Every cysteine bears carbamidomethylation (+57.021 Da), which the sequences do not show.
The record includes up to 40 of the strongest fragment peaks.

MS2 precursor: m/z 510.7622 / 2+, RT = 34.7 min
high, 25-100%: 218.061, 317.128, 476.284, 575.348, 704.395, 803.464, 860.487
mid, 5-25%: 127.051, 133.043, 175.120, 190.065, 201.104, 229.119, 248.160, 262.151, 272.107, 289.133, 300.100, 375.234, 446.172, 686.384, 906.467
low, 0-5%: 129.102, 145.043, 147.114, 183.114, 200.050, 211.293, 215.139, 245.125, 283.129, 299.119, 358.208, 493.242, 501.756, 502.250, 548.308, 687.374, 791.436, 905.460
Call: CGVEVTLSR (confident, 99%)
PTMs: only the fixed ones
Formula: C41H73N13O15S
Calculated mass: 1019.5070 Da
Error: +2.8 ppm
Bonds covered: 8 of 8
Neutral mass: 1019.510 Da
Residues the ladder does not order: none
Ion assignments: 133.043 a1+ | 175.120 y1+ | 190.065 a2+ | 200.050 b2-H2O+ | 215.139 internal-TL | 218.061 b2+ | 229.119 internal-VE | 245.125 y2-NH3+ | 262.151 y2+ | 289.133 a3+ | 299.119 b3-H2O+ | 317.128 b3+ | 358.208 y3-NH3+ | 375.234 y3+ | 446.172 b4+ | 476.284 y4+ | 501.756 prec-H2O++ | 502.250 prec-NH3++ | 575.348 y5+ | 686.384 y6-H2O+ | 687.374 y6-NH3+ | 704.395 y6+ | 803.464 y7+ | 860.487 y8+

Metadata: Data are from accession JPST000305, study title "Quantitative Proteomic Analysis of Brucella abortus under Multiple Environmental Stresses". Sample organism: Brucella abortus. Conditions of this sample: strain: 104-M; material: cells. The proteins had been digested by trypsin. Measurements were performed with Q Exactive as the instrument.